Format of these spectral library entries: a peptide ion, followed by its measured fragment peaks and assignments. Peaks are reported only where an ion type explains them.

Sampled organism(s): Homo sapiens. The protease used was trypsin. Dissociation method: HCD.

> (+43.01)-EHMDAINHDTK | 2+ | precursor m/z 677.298
[110.072] 999 <H immonium>
[129.103] 247 <y1-18>
[130.087] 98 <y1-17>
[147.113] 239 <y1>
[230.151] 115 <y2-18>
[248.161] 568 <y2>
[253.094] 125 <internal HD>
[269.107] 144 <internal HM>
[310.116] 791 <b2>
[363.189] 193 <y3>
[367.137] 96 <internal NHD>
[384.135] 40 <internal HMD>
[500.248] 164 <y4>
[556.187] 127 <b4>
[627.220] 136 <b5>
[727.379] 105 <y6>
[740.307] 44 <b6>
[798.416] 183 <y7>
[896.418] 114 <y8-17>
[913.434] 344 <y8>
[1027.450] 89 <y9-17>
[1044.474] 399 <y9>
Certainty: 0.99

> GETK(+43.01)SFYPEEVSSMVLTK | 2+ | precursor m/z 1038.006
[147.113] 24 <y1>
[187.071] 55 <b2>
[227.102] 32 <internal PE>
[230.150] 44 <y2-18>
[248.160] 60 <y2>
[255.144] 42 <internal TK(+43.01)-18>
[270.108] 71 <b3-18>
[273.155] 59 <internal TK(+43.01)>
[288.118] 39 <b3>
[356.143] 65 <internal PEE>
[360.187] 25 <internal TK(+43.01)S>
[361.244] 108 <y3>
[441.208] 85 <b4-18>
[455.212] 83 <internal PEEV>
[460.313] 55 <y4>
[529.228] 43 <b5-17>
[542.242] 27 <internal PEEVS>
[591.352] 29 <y5>
[610.312] 24 <y11(2+)>
[676.295] 44 <b6-17>
[678.385] 50 <y6>
[693.312] 25 <b6>
[765.417] 126 <y7>
[838.369] 59 <b7-18>
[839.360] 61 <b7-17>
[856.384] 29 <b7>
[864.483] 47 <y8>
[993.527] 32 <y9>
[1122.566] 28 <y10>
[1201.619] 51 <y11-18>
[1219.622] 999 <y11>
[1382.686] 318 <y12>
[1529.757] 139 <y13>
[1616.786] 179 <y14>
Certainty: 0.90
Competing matches: (+43.01)-GETKSFYPEEVSSMVLTK (0.10)